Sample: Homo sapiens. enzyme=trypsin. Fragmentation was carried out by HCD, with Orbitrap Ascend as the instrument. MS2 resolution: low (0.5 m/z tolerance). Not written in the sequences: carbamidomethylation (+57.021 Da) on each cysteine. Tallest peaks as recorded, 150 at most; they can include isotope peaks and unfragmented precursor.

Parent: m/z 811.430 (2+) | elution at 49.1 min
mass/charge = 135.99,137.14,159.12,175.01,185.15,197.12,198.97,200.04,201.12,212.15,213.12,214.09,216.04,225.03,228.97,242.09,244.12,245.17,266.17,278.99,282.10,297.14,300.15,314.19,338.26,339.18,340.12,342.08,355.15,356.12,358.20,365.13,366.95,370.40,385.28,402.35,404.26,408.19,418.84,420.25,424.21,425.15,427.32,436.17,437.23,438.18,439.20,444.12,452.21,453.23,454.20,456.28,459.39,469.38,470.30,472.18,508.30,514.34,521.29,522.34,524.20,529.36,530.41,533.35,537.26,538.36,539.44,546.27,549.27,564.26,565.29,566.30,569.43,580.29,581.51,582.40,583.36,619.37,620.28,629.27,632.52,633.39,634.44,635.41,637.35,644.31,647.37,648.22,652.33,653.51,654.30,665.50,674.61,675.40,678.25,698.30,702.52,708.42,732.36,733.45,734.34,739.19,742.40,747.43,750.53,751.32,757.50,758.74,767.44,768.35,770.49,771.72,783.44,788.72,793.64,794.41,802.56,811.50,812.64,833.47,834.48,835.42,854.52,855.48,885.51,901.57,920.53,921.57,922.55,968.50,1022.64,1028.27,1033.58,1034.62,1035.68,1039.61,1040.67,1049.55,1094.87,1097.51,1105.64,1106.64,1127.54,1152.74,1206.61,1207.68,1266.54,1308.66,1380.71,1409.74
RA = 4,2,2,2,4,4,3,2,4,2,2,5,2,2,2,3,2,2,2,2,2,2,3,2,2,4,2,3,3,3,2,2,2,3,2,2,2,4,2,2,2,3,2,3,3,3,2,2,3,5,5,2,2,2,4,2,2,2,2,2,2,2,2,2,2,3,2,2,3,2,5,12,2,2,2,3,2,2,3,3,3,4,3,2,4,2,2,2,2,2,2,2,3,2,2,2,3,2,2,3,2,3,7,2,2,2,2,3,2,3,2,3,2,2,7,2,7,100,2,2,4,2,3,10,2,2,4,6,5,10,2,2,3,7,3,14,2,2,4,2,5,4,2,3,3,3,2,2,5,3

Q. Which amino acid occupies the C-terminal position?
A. That is lysine (K).

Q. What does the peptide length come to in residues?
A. Peptide length = 14 residues.

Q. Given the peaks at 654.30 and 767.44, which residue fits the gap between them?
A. Between the peaks lies a gap of 113.14, matching leucine or isoleucine (L/I), for which the residue mass is 113.08.

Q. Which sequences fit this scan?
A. QLNNLALLCQNQGK(+8.01)
Match probability: 99%

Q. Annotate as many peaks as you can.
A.
y2: 212.15
y5: 582.40
y6: 742.40
y7: 855.48
y8: 968.50
y9: 1039.61
y10: 1152.74
y12: 1380.71
b2: 242.09
b4: 470.30
b5: 583.36
b6: 654.30
b7: 767.44
b3-H2O: 338.26
b3-NH3: 339.18
b4-H2O: 452.21
b4-NH3: 453.23
b5-H2O: 565.29
b5-NH3: 566.30
b6-NH3: 637.35
a2: 214.09
p-H2O^2: 802.56

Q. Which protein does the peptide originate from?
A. Kinesin light chain 1 (KLC1, Q07866), residues 341 to 354; the same sequence is also encoded elsewhere (other genes: 2).